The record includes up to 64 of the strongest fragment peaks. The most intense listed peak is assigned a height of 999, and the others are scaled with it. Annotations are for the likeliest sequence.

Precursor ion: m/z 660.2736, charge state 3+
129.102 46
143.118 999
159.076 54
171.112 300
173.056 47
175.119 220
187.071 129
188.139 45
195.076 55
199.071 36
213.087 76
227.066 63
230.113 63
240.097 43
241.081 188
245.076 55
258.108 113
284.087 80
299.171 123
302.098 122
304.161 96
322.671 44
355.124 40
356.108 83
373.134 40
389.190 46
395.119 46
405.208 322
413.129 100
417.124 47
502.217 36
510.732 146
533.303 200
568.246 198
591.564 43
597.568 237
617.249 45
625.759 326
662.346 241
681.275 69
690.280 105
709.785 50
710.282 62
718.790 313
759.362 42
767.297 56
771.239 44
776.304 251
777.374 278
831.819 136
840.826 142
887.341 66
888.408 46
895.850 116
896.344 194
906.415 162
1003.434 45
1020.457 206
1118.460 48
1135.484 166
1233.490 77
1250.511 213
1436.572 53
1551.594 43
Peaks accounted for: y1 +R 175.119; y2 +E 304.161; y3 +T 405.208; y4 +K 533.303; y5 +E 662.346; y6 +D 777.374; y6++ 389.190; y7 +E 906.415; y8 +N 1020.457; y8++ 510.732; y9 +D 1135.484; y9++ 568.246; y10 +D 1250.511; y10++ 625.759; y11++ +E 690.280; y12 +G 1436.572; y12++ 718.790; y13 +D 1551.594; y13++ 776.304; y14++ +E 840.826; b2 +GL 171.112; b3 +Q 299.171; y5-H2O++ 322.671; y6-H2O 759.362; y7-H2O 888.408; y8-NH3 1003.434; y8-NH3++ 502.217; y9-NH3 1118.460; y10-NH3 1233.490; y10-NH3++ 617.249; y11-H2O++ 681.275; y12-H2O++ 709.785; y12-NH3++ 710.282; y13-H2O++ 767.297; y14-H2O++ 831.819; y15-H2O++ 895.850; y15-NH3++ 896.344; a2 143.118; internal GE-CO 159.076; internal DG 173.056; internal GE 187.071; internal ED-H2O 227.066; internal QE-CO 230.113; internal QE-H2O 240.097; internal ED 245.076; internal QE 258.108; internal EDG-H2O 284.087; internal EDG 302.098; internal QED-H2O 355.124; internal QED 373.134; internal DGED 417.124
ID: GLQEDGEDDNEDEKTER - high, 99%
Calculated mass: 1977.8036 Da; Precursor mass error: -2.3 ppm; Intensity explained: 87%; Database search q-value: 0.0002; Measured neutral mass: 1977.799 Da; Peptide ends: one end was not made by the enzyme

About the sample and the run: This sample is of Marchantia polymorpha origin. Enzymatic digestion was performed using trypsin. The fragmentation method was HCD, and the measurements were made on Orbitrap Exploris 480.